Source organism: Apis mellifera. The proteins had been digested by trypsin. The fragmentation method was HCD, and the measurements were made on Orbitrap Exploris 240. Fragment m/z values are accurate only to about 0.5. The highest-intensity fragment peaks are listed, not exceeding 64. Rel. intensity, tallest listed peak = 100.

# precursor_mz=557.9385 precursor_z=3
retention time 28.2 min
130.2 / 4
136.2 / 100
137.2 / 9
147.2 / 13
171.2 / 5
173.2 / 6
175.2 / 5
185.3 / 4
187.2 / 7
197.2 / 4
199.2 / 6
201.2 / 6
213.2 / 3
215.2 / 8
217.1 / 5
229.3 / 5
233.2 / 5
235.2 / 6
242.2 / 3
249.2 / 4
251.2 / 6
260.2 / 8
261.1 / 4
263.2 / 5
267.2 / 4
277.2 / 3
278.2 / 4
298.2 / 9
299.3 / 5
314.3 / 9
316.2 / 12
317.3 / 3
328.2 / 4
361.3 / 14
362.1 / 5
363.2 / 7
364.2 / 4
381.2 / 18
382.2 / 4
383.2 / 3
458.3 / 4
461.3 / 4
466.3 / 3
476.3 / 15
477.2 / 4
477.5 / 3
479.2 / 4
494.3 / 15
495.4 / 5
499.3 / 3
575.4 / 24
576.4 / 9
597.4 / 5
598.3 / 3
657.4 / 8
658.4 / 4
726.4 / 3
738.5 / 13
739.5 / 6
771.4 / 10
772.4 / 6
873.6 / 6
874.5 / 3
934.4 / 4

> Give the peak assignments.
147.2 (y1 +K), 260.2 (y2 +I), 361.3 (y3 +T), 575.4 (y5 +VD), 738.5 (y6 +Y), 381.2 (b3 +NEH), 494.3 (b4 +L), 657.4 (b5 +Y), 771.4 (b6 +N), 934.4 (b7 +Y), 242.2 (y2-H2O), 363.2 (b3-H2O), 476.3 (y4 or b4-H2O), 136.2 (imm(Y)), 362.1 (y3 13C), 382.2 (b3 13C), 495.4 (b4 13C), 576.4 (y5 13C), 658.4 (b5 13C), 739.5 (y6 13C), 772.4 (b6 13C)

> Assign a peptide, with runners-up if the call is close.
NEHLYNYYVDTIK, 99%

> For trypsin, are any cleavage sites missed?
No.

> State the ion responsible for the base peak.
The signal at m/z 136.2 corresponds to imm(Y), namely the immonium ion of tyrosine.